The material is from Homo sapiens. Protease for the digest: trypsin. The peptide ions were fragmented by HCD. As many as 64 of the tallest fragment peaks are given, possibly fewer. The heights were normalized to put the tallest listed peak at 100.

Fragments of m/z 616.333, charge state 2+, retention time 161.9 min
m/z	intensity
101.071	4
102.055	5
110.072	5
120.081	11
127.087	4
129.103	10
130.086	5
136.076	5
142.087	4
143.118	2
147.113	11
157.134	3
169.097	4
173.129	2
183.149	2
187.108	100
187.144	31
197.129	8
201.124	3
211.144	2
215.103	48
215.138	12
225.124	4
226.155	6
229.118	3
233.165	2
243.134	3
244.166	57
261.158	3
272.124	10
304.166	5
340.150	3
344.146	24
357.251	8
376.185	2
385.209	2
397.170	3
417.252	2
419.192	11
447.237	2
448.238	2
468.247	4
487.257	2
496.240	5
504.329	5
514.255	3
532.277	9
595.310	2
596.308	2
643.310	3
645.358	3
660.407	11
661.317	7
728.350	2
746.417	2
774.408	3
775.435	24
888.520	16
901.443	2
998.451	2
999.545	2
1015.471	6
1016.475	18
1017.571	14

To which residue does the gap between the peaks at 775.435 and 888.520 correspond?
A difference of 113.085 is observed; it matches leucine or isoleucine (L/I), residue mass 113.084.

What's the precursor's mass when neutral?
The value is 1230.651 Da, the product of (m/z − 1.00728) and 2.

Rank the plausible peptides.
DVEIN[+0.9840]GVFIPK
ID confidence: 99%
Runners-up: none

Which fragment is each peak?
| m/z | ion |
|---|---|
| 102.055 | Imm-E |
| 120.081 | Imm-F |
| 129.103 | y(1)-H2O |
| 130.086 | y(1)-NH3 |
| 147.113 | y(1) |
| 183.149 | internal IP-CO |
| 187.108 | a(2) |
| 201.124 | internal VE-CO |
| 211.144 | internal IP |
| 215.103 | b(2) |
| 215.138 | internal EI-CO |
| 225.124 | internal EI-H2O |
| 226.155 | y(2)-H2O |
| 229.118 | internal VE |
| 233.165 | internal FI-CO |
| 243.134 | internal EI |
| 244.166 | y(2) |
| 261.158 | internal FI |
| 272.124 | internal N[+0.9840]GV |
| 304.166 | internal GVF |
| 344.146 | b(3) |
| 357.251 | y(3) |
| 385.209 | internal IN[+0.9840]GV |
| 417.252 | internal GVFI |
| 419.192 | internal N[+0.9840]GVF |
| 660.407 | y(6) |
| 728.350 | b(7) |
| 775.435 | y(7) |
| 888.520 | y(8) |
| 999.545 | y(9)-H2O |
| 1017.571 | y(9) |

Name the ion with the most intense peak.
The peak at m/z 187.108 is the ion a(2), which here means the first 2 residues (DV), charge 1+, minus CO.